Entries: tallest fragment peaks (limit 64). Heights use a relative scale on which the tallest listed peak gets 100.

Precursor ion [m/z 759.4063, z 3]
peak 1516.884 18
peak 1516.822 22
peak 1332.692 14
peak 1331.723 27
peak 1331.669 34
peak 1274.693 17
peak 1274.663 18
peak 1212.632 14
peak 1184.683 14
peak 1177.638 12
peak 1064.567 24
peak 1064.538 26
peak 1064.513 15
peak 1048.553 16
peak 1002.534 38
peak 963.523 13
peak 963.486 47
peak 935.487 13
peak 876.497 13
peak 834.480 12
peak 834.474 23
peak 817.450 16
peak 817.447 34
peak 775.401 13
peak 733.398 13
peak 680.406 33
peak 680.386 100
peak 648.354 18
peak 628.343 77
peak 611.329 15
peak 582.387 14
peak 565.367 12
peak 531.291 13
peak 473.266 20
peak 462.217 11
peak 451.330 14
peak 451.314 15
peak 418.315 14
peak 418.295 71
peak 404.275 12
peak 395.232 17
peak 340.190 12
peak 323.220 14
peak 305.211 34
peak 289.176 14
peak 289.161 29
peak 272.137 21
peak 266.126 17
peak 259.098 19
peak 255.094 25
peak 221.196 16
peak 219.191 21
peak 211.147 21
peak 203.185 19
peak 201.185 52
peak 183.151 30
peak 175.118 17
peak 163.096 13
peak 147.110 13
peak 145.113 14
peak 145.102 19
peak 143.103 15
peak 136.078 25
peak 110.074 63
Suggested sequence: (itraq8)-IFDHQGPLTSTFPIENR
Assignment confidence: near certain
Chemical formula: C96[13C]7H158N27[15N]O30
Precursor error: +2.9 ppm
Share of listed intensity explained: 47%
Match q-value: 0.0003
Stretches of unproven order: S10-T11, I14-E15
Matched peaks: 110.074 [immonium H]; 175.118 [y1]; 266.126 [int(HQ)]; 272.137 [y2-NH3]; 289.161 [y2]; 305.211 [intact tag]; 418.295 [b1]; 473.266 [b5++]; 531.291 [y4]; 565.367 [b2]; 628.343 [y5]; 648.354 [b9-H2O++]; 680.386 [b3]; 775.401 [y6]; 817.450 [b4]; 963.486 [y8]; 1002.534 [b6]; 1064.538 [y9]; 1177.638 [y10]; 1274.663 [y11]; 1331.669 [y12]

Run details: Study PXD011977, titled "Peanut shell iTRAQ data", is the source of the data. The sample comes from Arachis hypogaea. Conditions of this sample: run type: fraction series; material: shell; extract: high-pH reversed-phase peptide fraction; itraq channels: mixed treatment conditions. Peptides were produced with trypsin as the protease. Acquired on TripleTOF 5600.